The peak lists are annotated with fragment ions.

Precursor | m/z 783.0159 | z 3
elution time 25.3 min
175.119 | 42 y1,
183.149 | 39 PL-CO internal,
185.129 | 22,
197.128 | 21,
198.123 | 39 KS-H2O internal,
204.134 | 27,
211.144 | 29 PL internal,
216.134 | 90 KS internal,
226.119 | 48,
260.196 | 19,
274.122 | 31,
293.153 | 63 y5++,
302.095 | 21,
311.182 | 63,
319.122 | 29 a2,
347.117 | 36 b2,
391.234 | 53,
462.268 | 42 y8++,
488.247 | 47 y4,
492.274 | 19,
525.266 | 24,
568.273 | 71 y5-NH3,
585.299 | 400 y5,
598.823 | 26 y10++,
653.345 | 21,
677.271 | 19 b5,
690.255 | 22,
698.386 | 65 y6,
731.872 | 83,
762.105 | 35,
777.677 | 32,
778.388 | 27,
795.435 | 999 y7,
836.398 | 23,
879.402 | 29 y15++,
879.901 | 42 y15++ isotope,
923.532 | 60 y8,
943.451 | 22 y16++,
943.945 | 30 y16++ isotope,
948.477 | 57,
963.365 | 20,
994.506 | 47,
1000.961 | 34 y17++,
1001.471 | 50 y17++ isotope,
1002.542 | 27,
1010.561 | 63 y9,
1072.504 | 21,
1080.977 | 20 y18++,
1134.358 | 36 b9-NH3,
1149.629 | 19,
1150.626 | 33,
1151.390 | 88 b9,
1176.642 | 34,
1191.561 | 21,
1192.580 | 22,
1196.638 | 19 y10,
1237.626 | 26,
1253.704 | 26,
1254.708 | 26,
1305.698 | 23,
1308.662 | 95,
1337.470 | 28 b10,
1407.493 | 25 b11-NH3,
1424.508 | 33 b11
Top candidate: WC[+57.0215]DKSDEDDWSKPLPPSER
Confidence in the match: 99%
Molecular formula: C101H147N27O36S; Source protein: ATP-dependent RNA helicase DDX3X (DDX3X, O00571); Protein positions: 127-145; Taxon: Homo sapiens; Neutral mass: 2346.026 Da; Order not shown by the fragments: D6-D9, P16-E18

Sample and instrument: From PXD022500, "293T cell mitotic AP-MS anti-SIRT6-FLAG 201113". Species sampled: Homo sapiens. Recorded for this sample: strain: HEK293T; material: cells; treatment: paclitaxel (mitotic arrest); time: mitosis; medium: DMEM with 10% fetal bovine serum; extract: anti-FLAG immunoprecipitation, in-gel digest. The protease used was trypsin. Mass spectrometer: Q Exactive HF. Fragmentation method: HCD.